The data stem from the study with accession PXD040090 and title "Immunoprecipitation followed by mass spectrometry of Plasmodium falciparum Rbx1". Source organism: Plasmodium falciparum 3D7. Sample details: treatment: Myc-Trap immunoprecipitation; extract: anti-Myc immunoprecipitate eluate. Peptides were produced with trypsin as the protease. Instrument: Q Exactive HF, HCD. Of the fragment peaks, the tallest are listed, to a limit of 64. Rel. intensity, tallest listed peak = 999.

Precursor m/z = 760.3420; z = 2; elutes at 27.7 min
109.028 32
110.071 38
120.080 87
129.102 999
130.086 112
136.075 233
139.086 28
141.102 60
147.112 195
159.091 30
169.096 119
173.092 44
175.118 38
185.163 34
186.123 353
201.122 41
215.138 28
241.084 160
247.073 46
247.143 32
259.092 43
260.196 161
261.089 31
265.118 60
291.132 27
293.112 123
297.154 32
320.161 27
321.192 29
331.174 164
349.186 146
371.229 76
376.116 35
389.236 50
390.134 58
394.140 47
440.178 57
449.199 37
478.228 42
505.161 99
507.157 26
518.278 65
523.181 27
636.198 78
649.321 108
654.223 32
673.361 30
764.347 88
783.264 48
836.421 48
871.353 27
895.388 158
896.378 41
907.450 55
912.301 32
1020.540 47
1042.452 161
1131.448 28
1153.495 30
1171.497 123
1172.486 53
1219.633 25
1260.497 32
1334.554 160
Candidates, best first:
#1 GKYEFMDMEEIK (0.99)
Mods: none
Molecular formula: C67H102N14O22S2
Theoretical neutral mass: 1518.6735 Da
Explained intensity: 78%
From protein: 26S proteasome regulatory subunit RPN9, putative (PF3D7_1030500, Q8IJA0)
Residues: 27-38
Measured neutral mass: 1518.669 Da
Peak assignments:
| m/z | ion |
|---|---|
| 120.08 | immonium F |
| 129.10 | y1-H2O+ |
| 130.09 | y1-NH3+ |
| 136.08 | immonium Y |
| 147.11 | y1+ |
| 169.10 | b2-NH3+ |
| 186.12 | b2+ |
| 247.07 | MD internal |
| 259.09 | EE internal |
| 260.20 | y2+ |
| 261.09 | ME internal |
| 265.12 | YE-CO internal |
| 293.11 | YE internal |
| 321.19 | a3+ |
| 331.17 | b3-H2O+ |
| 349.19 | b3+ |
| 371.23 | y3-H2O+ |
| 376.12 | DME internal |
| 389.24 | y3+ |
| 390.13 | MEE internal |
| 394.14 | FMD internal |
| 440.18 | YEF internal |
| 478.23 | b4+ |
| 505.16 | DMEE internal |
| 507.16 | MDME internal |
| 518.28 | y4+ |
| 523.18 | EFMD internal |
| 649.32 | y5+ |
| 764.35 | y6+ |
| 895.39 | y7+ |
| 1042.45 | y8+ |
| 1131.45 | b9+ |
| 1153.50 | y9-H2O+ |
| 1171.50 | y9+ |
| 1260.50 | b10+ |
| 1334.55 | y10+ |